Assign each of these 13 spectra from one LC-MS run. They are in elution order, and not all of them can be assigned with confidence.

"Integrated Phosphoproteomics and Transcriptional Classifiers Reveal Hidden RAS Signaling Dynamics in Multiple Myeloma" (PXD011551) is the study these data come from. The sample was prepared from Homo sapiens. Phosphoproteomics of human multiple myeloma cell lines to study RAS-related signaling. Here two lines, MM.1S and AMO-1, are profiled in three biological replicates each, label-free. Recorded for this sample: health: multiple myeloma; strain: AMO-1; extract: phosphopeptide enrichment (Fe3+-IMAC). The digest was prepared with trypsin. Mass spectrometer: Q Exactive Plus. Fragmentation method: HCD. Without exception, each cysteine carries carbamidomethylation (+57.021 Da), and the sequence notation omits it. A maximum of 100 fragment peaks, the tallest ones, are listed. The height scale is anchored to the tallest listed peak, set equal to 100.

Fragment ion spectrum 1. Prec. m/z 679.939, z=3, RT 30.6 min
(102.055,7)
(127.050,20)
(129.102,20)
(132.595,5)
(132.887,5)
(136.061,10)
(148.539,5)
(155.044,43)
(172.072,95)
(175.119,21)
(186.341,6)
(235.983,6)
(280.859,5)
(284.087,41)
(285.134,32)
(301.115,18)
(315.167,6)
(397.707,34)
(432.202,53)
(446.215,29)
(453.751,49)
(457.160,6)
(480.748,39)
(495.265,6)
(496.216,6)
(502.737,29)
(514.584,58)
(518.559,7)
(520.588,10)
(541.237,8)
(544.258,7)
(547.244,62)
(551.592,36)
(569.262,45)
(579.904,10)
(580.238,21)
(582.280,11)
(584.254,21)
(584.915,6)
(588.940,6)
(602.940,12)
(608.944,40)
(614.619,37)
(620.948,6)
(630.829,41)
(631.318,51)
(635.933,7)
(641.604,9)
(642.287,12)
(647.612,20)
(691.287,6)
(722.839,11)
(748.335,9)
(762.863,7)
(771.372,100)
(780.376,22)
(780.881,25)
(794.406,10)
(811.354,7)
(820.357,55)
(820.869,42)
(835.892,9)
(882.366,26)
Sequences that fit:
  GNEPGSDRS(ph)PS(ph)PKHPCR: probable, 95%
Peak assignments:
mz,ion
175.119,y1
432.202,y3
569.262,y4
285.134,y4^2
794.406,y6
397.707,y6^2
691.287,y10^2
579.904,y14^3
172.072,b2
301.115,b3
480.748,y8-98^2
820.357,y14-98^2
155.044,b2-17
284.087,b3-17
882.366,b9-98
102.055,immonium E

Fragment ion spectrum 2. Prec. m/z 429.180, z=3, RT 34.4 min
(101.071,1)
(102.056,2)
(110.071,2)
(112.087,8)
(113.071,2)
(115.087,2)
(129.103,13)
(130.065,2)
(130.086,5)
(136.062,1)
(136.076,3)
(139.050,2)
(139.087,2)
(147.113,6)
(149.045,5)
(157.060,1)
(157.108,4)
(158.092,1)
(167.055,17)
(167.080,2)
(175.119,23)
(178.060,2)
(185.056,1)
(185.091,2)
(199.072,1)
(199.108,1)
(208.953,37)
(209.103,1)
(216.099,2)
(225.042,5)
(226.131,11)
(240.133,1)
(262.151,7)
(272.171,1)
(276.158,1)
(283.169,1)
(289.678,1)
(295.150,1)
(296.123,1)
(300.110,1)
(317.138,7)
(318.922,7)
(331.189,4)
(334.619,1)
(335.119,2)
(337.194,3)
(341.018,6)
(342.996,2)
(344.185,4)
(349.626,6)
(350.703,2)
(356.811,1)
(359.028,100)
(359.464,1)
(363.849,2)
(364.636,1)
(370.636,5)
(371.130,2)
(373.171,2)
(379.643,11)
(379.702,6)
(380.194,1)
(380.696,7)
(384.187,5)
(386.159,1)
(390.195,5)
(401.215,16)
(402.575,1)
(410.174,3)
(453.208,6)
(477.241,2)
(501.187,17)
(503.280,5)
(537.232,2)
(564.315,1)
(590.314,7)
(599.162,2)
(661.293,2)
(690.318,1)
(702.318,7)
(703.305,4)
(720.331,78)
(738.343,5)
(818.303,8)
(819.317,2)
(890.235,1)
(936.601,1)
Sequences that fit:
  RCS(ph)DPSLNEK: probable, 90%
Peak assignments:
mz,ion
147.113,y1
276.158,y2
390.195,y3
503.280,y4
590.314,y5
344.185,y6^2
317.138,b2
599.162,b4
129.103,y1-18
130.086,y1-17
373.171,y3-17
300.110,b2-17
386.159,b3-98
501.187,b4-98
102.056,immonium E
112.087,immonium R-17

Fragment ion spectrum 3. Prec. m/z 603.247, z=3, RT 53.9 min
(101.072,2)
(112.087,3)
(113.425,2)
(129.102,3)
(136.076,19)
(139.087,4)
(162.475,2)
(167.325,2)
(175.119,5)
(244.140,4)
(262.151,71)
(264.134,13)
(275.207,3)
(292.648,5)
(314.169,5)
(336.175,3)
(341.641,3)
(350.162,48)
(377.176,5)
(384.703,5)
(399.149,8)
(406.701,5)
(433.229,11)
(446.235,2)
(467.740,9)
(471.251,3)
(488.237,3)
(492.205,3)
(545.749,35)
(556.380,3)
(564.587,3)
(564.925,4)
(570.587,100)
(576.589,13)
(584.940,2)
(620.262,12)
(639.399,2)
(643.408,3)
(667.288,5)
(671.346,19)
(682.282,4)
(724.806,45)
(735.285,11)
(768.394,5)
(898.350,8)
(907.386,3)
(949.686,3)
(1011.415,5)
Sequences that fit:
  SRS(ph)RDDLYDQDDSR: uncertain, 60%
  S(ph)RSRDDLYDQDDSR: uncertain, 40%
Peak assignments for the leading candidate:
mz,ion
175.119,y1
262.151,y2
377.176,y3
492.205,y4
620.262,y5
735.285,y6
898.350,y7
244.140,b2
341.641,b5^2
399.149,b6^2
292.648,b5-98^2
350.162,b6-98^2
406.701,b7-98^2
488.237,b8-98^2
545.749,b9-98^2
667.288,b11-98^2
724.806,b12-98^2
570.587,parent-98^3
101.072,immonium Q
112.087,immonium R-17
136.076,immonium Y

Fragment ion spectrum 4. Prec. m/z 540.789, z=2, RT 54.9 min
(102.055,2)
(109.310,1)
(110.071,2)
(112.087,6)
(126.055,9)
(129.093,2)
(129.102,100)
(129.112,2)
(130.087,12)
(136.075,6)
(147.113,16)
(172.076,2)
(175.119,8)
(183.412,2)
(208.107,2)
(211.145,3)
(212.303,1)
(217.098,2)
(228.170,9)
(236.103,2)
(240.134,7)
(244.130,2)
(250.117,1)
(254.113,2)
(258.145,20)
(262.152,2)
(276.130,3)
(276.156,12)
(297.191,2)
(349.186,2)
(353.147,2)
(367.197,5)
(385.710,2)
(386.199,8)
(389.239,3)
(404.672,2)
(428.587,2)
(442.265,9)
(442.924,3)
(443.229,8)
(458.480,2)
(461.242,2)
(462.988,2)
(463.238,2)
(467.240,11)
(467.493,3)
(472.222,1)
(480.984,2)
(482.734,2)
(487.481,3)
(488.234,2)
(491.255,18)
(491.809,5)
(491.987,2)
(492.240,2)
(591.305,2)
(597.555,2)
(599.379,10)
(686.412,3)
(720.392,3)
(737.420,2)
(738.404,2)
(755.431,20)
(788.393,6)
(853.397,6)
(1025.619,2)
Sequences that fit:
  VKS(ph)SPLIEK: probable, 90%
  VKSS(ph)PLIEK: outside chance, 10%
Peak assignments for the leading candidate:
mz,ion
147.113,y1
276.156,y2
389.239,y3
599.379,y5
686.412,y6
853.397,y7
491.255,y8^2
228.170,b2
129.102,y1-18
130.087,y1-17
258.145,y2-18
755.431,y7-98
442.265,y8-98^2
211.145,b2-17
297.191,b3-98
788.393,b7-17
102.055,immonium E

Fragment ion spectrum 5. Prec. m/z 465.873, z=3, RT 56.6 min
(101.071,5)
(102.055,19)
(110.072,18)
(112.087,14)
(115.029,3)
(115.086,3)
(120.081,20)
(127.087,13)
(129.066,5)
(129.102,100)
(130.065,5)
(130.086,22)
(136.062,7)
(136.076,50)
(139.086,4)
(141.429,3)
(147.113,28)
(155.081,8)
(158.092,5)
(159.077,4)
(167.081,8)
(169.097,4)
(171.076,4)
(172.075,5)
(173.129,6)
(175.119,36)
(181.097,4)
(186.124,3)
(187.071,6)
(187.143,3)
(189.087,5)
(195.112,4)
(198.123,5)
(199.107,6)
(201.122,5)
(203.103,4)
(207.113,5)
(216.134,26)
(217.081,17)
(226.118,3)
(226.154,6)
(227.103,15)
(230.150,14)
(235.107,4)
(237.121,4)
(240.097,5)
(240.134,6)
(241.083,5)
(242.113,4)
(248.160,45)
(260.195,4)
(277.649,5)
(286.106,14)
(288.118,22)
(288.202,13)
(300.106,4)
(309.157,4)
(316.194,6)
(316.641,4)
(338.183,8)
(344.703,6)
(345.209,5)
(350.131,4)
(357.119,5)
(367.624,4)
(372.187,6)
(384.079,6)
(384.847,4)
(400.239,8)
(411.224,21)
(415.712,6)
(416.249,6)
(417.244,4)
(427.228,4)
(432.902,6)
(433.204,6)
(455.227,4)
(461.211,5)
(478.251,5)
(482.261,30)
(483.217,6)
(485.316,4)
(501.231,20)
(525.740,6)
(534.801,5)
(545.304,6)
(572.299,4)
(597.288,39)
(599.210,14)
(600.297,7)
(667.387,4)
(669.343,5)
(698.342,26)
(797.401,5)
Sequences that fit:
  SKS(ph)SEVTDAYTK: uncertain, 55%
  SKSS(ph)EVTDAYTK: uncertain, 40%
  S(ph)KSSEVTDAYTK: outside chance, 5%
Peak assignments for the leading candidate:
mz,ion
147.113,y1
248.160,y2
411.224,y3
482.261,y4
597.288,y5
698.342,y6
797.401,y7
216.134,b2
599.210,b5
300.106,b5^2
129.102,y1-18
130.086,y1-17
230.150,y2-18
198.123,b2-18
199.107,b2-17
372.187,b4-98
501.231,b5-98
600.297,b6-98
525.740,b10-98^2
288.118,internal-TDA
384.079,internal-S(ph)SE
102.055,immonium E
136.076,immonium Y

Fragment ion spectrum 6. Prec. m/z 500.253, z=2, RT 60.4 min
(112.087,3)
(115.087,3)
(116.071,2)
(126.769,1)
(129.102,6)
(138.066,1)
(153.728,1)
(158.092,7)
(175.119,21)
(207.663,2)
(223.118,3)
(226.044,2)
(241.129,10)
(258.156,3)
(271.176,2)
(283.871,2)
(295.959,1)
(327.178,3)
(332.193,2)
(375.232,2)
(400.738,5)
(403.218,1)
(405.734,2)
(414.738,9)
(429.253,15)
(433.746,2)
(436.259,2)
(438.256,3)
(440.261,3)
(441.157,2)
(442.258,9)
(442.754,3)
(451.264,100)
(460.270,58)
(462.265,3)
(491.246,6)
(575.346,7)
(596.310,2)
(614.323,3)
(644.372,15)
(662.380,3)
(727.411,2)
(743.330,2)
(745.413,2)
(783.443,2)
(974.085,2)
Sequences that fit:
  TRS(ph)LSSLR: secure, 99%
Peak assignments:
mz,ion
175.119,y1
375.232,y3
462.265,y4
575.346,y5
258.156,b2
158.092,y1-17
271.176,y2-17
644.372,y6-98
400.738,y7-98^2
241.129,b2-17
327.178,b3-98
440.261,b4-98
614.323,b6-98
727.411,b7-98
451.264,parent-98^2
491.246,parent-18^2
112.087,immonium R-17

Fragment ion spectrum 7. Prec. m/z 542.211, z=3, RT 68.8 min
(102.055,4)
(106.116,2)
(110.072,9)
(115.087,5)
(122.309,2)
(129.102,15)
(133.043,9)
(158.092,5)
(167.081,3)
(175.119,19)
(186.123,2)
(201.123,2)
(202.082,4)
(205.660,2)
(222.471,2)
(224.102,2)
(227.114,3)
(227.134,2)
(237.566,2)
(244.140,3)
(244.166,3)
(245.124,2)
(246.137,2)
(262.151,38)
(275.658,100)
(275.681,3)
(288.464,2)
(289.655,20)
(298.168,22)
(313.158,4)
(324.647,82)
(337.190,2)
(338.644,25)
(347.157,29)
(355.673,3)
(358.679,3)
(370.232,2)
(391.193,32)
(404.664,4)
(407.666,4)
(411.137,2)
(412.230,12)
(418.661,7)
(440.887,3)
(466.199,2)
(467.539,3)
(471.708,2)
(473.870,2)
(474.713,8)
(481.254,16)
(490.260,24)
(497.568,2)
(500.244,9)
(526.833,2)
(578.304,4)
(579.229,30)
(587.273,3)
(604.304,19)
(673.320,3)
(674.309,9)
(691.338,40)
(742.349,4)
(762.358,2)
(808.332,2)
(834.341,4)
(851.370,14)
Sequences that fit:
  SRS(ph)VS(ph)PCSNVESR: probable, 90%
  S(ph)RSVS(ph)PCSNVESR: outside chance, 5%
Peak assignments for the leading candidate:
mz,ion
175.119,y1
262.151,y2
391.193,y3
490.260,y4
604.304,y5
691.338,y6
851.370,y7
474.713,y8^2
244.140,b2
411.137,b3
158.092,y1-17
245.124,y2-17
587.273,y5-17
673.320,y6-18
674.309,y6-17
834.341,y7-17
466.199,y8-17^2
227.114,b2-17
313.158,b3-98
412.230,b4-98
579.229,b5-98
338.644,b6-98^2
418.661,b7-98^2
202.082,internal-SN
102.055,immonium E
133.043,immonium C(cam)

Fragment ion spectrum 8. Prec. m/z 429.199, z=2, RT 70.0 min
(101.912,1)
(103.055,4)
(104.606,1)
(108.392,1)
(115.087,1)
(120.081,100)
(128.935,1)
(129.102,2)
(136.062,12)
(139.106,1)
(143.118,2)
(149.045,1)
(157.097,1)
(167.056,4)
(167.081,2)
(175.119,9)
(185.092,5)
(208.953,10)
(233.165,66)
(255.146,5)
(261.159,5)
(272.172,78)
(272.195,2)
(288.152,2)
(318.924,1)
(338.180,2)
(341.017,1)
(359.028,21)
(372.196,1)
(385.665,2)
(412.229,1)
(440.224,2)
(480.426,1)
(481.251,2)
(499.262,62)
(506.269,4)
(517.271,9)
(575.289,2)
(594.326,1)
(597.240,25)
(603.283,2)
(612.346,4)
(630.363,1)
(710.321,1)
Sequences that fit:
  FIS(ph)GTPR: uncertain, 60%
  FISGT(ph)PR: outside chance, 35%
Peak assignments for the leading candidate:
mz,ion
175.119,y1
272.172,y2
597.240,y5
710.321,y6
261.159,b2
255.146,y2-17
412.229,y4-18
499.262,y5-98
612.346,y6-98
233.165,a2
120.081,immonium F

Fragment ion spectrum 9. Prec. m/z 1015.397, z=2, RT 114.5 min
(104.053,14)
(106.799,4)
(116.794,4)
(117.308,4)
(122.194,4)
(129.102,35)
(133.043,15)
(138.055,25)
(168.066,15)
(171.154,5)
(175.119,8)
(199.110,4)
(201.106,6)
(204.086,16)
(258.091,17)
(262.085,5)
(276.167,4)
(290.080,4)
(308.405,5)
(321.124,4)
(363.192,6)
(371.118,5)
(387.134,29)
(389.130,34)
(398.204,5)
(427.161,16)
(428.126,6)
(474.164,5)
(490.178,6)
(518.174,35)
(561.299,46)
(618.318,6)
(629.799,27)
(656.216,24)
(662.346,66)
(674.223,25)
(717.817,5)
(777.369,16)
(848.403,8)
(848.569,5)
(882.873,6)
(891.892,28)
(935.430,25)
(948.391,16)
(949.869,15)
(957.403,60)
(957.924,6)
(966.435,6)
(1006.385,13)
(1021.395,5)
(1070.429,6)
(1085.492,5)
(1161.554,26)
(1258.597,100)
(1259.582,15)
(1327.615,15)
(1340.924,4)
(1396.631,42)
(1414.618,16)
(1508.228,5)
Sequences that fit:
  MPCESS(ph)PPESADTPTSTR: probable, 95%
Peak assignments:
mz,ion
175.119,y1
276.167,y2
363.192,y3
561.299,y5
662.346,y6
777.369,y7
848.403,y8
935.430,y9
1161.554,y11
1258.597,y12
629.799,y12^2
949.869,y17^2
389.130,b3
518.174,b4
1327.615,y13-98
1414.618,y14-98
371.118,b3-18
674.223,b6-98
201.106,a2
490.178,a4
1006.385,parent-18^2
258.091,internal-PC
262.085,internal-CE-28
290.080,internal-CE
387.134,internal-PCE
474.164,internal-PCES
104.053,immonium M
133.043,immonium C(cam)

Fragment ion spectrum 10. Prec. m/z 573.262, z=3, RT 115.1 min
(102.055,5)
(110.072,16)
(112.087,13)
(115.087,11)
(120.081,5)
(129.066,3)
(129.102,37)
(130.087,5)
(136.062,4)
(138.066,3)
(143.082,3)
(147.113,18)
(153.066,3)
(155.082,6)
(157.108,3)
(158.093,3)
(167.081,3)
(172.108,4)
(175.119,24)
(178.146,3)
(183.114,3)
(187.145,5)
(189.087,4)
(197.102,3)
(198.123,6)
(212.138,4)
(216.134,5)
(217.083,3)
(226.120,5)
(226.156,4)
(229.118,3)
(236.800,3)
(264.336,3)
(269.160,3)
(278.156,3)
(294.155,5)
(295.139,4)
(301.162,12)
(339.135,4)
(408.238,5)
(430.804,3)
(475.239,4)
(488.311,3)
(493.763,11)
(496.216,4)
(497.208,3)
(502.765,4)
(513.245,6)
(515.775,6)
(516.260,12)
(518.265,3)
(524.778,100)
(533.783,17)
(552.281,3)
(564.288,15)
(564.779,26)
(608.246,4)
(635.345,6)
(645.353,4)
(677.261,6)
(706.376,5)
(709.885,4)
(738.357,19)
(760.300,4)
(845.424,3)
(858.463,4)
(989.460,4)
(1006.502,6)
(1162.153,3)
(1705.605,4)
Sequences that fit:
  KSS(ph)PQSTDTAM(ox)DLLK: probable, 85%
Peak assignments:
mz,ion
147.113,y1
187.145,y3^2
488.311,y4
635.345,y5
706.376,y6
216.134,b2
608.246,b5
129.102,y1-18
130.087,y1-17
858.463,y8-64
198.123,b2-18
143.082,b3-98^2
677.261,b6-18
339.135,b6-18^2

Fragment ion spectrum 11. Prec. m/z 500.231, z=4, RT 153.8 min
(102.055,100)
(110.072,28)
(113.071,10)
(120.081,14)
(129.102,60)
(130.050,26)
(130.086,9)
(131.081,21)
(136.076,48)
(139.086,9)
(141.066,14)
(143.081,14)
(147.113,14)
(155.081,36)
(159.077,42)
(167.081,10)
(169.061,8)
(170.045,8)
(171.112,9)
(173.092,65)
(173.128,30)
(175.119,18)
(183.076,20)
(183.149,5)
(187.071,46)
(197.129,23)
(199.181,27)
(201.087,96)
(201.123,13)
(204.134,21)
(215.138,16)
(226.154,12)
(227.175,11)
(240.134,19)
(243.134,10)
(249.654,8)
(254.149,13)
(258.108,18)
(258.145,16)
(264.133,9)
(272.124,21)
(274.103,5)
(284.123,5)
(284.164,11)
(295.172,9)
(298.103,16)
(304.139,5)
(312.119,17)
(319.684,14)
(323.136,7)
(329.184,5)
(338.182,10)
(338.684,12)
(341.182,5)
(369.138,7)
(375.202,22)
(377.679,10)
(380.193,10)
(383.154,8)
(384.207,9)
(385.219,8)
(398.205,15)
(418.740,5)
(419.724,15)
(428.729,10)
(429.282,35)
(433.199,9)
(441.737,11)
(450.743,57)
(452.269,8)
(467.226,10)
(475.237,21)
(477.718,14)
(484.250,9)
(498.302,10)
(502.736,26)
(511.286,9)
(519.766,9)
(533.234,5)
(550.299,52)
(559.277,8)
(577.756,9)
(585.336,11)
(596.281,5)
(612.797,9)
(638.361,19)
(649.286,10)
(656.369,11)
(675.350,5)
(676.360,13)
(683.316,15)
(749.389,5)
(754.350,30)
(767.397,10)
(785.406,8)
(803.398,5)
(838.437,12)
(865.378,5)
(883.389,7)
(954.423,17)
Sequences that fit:
  ASLGSLEGEAEAEASS(ph)PKGK: secure, 99%
Peak assignments:
mz,ion
147.113,y1
204.134,y2
429.282,y4
596.281,y5
683.316,y6
754.350,y7
377.679,y7^2
883.389,y8
954.423,y9
477.718,y9^2
577.756,y11^2
159.077,b2
329.184,b4
129.102,y1-18
130.086,y1-17
498.302,y5-98
249.654,y5-98^2
585.336,y6-98
656.369,y7-98
865.378,y8-18
433.199,y8-18^2
428.729,y9-98^2
533.234,y10-18^2
141.066,b2-18
254.149,b3-18
398.205,b5-18
511.286,b6-18
131.081,a2
240.134,internal-SLG-18
258.108,internal-GEA
258.145,internal-SLG
272.124,internal-AEA
102.055,immonium E

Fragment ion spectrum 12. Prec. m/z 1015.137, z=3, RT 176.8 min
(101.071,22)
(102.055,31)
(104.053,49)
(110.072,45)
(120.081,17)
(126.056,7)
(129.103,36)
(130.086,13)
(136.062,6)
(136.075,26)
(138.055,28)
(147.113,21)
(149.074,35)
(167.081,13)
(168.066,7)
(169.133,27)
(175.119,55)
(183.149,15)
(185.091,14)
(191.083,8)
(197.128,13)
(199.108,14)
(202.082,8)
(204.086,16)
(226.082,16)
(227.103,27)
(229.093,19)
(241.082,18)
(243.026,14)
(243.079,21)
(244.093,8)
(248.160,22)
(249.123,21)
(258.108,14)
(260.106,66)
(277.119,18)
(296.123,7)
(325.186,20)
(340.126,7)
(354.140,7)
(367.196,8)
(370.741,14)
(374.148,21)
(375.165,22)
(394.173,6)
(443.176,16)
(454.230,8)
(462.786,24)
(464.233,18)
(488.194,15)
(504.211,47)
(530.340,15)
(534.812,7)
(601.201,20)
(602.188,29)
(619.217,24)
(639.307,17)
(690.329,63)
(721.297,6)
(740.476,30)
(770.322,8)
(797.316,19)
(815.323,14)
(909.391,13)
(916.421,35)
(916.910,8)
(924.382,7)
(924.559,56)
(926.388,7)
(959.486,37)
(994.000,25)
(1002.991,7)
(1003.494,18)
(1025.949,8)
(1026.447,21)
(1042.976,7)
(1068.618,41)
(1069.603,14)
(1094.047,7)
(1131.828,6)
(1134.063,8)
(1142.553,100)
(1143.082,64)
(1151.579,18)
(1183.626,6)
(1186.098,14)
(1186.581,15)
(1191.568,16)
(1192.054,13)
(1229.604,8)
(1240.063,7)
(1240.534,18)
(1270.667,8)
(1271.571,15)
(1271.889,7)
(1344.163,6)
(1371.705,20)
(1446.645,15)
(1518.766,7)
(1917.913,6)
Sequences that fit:
  MQNNSSPSIS(ph)PNTSFTSDGSPSPLGGIKR: probable, 95%
Peak assignments:
mz,ion
175.119,y1
530.340,y5
740.476,y7
370.741,y7^2
924.559,y9
462.786,y9^2
1068.618,y11
534.812,y11^2
1183.626,y12
1270.667,y13
1371.705,y14
1518.766,y15
959.486,y19^2
1042.976,y20^2
1191.568,y23^2
260.106,b2
374.148,b3
488.194,b4
994.000,y20-98^2
1094.047,y22-98^2
1186.098,y24-98^2
1229.604,y25-98^2
243.079,b2-17
325.186,internal-PLGG
101.071,immonium Q
104.053,immonium M
120.081,immonium F

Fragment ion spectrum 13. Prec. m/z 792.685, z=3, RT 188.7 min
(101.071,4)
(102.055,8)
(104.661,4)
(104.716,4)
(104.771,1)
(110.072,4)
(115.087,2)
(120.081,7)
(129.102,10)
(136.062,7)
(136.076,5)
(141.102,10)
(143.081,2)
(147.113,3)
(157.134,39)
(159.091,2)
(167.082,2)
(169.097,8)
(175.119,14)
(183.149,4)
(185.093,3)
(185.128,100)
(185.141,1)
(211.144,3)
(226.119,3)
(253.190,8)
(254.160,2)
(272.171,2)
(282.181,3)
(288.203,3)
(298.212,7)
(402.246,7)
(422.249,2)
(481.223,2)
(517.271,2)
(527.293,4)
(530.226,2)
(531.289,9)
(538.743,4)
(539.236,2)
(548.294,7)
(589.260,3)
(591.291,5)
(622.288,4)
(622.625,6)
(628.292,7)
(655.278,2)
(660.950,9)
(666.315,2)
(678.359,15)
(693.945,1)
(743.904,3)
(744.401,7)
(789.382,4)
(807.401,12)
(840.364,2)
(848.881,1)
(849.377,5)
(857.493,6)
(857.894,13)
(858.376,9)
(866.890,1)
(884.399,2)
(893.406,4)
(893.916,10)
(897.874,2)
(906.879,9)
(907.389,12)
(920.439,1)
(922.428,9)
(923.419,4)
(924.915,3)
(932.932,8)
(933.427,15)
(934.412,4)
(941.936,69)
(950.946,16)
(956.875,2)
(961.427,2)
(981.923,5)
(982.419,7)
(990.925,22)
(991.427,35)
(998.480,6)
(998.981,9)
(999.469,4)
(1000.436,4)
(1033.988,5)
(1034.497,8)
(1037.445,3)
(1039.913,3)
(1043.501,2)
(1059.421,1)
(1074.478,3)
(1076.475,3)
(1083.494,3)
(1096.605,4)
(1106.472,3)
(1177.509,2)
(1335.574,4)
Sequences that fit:
  IALPAPRGS(ph)GTAS(ph)DDEFENLR: favoured, 75%
  IALPAPRGSGT(ph)AS(ph)DDEFENLR: outside chance, 15%
Peak assignments for the leading candidate:
mz,ion
175.119,y1
288.203,y2
402.246,y3
531.289,y4
678.359,y5
807.401,y6
922.428,y7
1037.445,y8
1039.913,y18^2
185.128,b2
298.212,b3
789.382,y6-18
1106.472,y9-98
1177.509,y10-98
589.260,y10-98^2
1335.574,y12-98
906.879,y16-98^2
990.925,y18-98^2
157.134,a2
282.181,internal-ALP
422.249,internal-PAPR
102.055,immonium E
120.081,immonium F
991.427,y18-98^2 13C